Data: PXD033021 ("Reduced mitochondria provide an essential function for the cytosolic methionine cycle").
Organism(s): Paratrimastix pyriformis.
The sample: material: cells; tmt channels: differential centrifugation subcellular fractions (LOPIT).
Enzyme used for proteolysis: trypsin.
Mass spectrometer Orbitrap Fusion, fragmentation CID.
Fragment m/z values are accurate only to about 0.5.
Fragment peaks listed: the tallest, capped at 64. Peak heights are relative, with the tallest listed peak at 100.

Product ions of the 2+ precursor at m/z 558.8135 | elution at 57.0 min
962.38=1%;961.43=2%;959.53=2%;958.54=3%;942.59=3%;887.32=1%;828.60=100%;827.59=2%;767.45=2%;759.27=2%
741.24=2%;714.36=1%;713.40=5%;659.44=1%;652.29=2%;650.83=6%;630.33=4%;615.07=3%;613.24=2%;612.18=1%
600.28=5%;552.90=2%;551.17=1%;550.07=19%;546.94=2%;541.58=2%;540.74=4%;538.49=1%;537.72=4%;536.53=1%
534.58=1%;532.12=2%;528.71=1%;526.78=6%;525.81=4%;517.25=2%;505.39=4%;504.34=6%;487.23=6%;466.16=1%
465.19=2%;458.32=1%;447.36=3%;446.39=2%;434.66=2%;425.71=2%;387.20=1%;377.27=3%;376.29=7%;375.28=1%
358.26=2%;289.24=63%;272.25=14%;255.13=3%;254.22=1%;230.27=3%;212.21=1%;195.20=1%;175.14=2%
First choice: [TMT6plex]-QEILDNR (99%)
PTMs: a TMT 6/10/11-plex tag on the N-terminus
Molecular formula: C44[13C]4H82N13[15N]O16
Error: -1.2 ppm
Intensity explained: 69%
Cleavages seen: 6 of 6
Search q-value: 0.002
Source protein: UDP-glycosyltransferase TURAN (PAPYR_6104, A0ABQ8ULF1)
Protein's organism: Paratrimastix pyriformis
Measured neutral mass: 1115.612 Da
Peak annotations: y1 = 175.14, y2-NH3 = 272.25, y2 = 289.24, b1 = 358.26, b2 = 487.23, parent-H2O++ = 550.07, b3 = 600.28, y5-NH3 = 613.24, y5 = 630.33, b4 = 713.40, b4 13C = 714.36, y6-H2O = 741.24, y6 = 759.27, b5 = 828.60, b6 = 942.59